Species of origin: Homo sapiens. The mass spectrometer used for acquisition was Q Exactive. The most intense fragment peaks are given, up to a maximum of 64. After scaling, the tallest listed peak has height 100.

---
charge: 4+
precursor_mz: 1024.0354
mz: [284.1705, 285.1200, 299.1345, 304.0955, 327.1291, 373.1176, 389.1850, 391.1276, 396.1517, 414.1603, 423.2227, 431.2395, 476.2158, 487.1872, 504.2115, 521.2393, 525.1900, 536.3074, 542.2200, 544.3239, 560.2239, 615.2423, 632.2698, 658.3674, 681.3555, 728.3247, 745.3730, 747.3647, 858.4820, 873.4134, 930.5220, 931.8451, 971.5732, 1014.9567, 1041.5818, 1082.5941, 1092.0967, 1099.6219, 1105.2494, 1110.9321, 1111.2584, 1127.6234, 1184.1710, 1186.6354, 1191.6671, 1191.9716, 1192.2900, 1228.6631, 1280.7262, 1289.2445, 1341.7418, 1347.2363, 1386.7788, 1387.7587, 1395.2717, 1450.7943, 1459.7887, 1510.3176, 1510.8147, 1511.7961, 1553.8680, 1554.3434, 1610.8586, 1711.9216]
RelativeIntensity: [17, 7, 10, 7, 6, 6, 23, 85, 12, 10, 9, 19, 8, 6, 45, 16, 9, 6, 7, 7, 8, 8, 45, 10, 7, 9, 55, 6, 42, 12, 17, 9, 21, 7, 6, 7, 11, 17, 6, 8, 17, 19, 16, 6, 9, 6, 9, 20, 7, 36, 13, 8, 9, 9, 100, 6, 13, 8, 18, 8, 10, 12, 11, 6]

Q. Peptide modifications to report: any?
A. Yes; oxidation on M3.

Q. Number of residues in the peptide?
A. Residue count: 35.

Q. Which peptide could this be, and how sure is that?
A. DQM(ox)LQIQNSTEPDPLLATLEKQEIIEQLLSNIFHK, probability 99%

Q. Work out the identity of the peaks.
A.
* 284.1705 = y2
* 431.2395 = y3
* 544.3239 = y4
* 658.3674 = y5
* 858.4820 = y7
* 971.5732 = y8
* 1099.6219 = y9
* 1228.6631 = y10
* 1341.7418 = y11
* 1711.9216 = y14
* 1041.5818 = y17^2
* 1092.0967 = y18^2
* 1127.6234 = y19^2
* 1184.1710 = y20^2
* 1289.2445 = y22^2
* 1395.2717 = y24^2
* 930.5220 = y24^3
* 1459.7887 = y25^2
* 1510.3176 = y26^2
* 1610.8586 = y28^2
* 391.1276 = b3
* 504.2115 = b4
* 632.2698 = b5
* 873.4134 = b7
* 1082.5941 = y9-NH3
* 1280.7262 = y22-NH3^2
* 1386.7788 = y24-NH3^2
* 1450.7943 = y25-H2O^2
* 327.1291 = b3-CH4SO
* 373.1176 = b3-H2O
* 487.1872 = b4-NH3
* 615.2423 = b5-NH3
* 681.3555 = b6-CH4SO
* 728.3247 = b6-NH3
* 476.2158 = a4
* 389.1850 = QM(ox)L internal
* 423.2227 = PDPL internal
* 536.3074 = PDPLL internal
* 1510.8147 = y26^2+i

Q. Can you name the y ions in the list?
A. y2, y3, y4, y5, y7, y8, y9, y10, y11, y14, y17, y18, y19, y20, y22, y24, y25, y26 and y28.